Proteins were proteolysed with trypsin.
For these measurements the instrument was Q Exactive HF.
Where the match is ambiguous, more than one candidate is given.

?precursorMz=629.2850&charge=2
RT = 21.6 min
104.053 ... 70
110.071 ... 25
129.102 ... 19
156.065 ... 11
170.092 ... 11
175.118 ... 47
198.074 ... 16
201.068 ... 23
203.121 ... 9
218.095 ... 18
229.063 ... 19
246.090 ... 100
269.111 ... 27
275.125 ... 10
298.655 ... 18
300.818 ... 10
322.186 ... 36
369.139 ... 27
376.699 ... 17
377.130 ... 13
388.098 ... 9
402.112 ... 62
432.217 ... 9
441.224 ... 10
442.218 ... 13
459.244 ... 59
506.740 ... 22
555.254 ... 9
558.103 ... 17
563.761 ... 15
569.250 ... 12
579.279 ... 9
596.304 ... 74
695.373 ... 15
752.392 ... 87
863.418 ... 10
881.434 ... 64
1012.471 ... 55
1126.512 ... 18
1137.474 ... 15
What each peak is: y1 +R at 175.118; y2 +F at 322.186; y3 +H at 459.244; y4 +H at 596.304; y5 +V at 695.373; y6 +G at 752.392; y6²⁺ at 376.699; y7 +E at 881.434; y7²⁺ at 441.224; y8 +M at 1012.471; y8²⁺ at 506.740; y9 +N at 1126.512; y9²⁺ at 563.761; b2 +MN at 246.090; b3 +M at 377.130; y3-NH3 at 442.218; y4-NH3 at 579.279; y7-H2O at 863.418; y7-H2O²⁺ at 432.217; y9-NH3²⁺ at 555.254; b2-NH3 at 229.063; a2 at 218.095; HH internal at 275.125; Imm-M at 104.053; Imm-H at 110.071
Top candidate: MNMEGVHHFR
Confidence in the match: 0.99
Mods: none
Calculated monoisotopic mass: 1256.5543 Da
Precursor mass error: +0.9 ppm
Bonds covered: 9 of 9
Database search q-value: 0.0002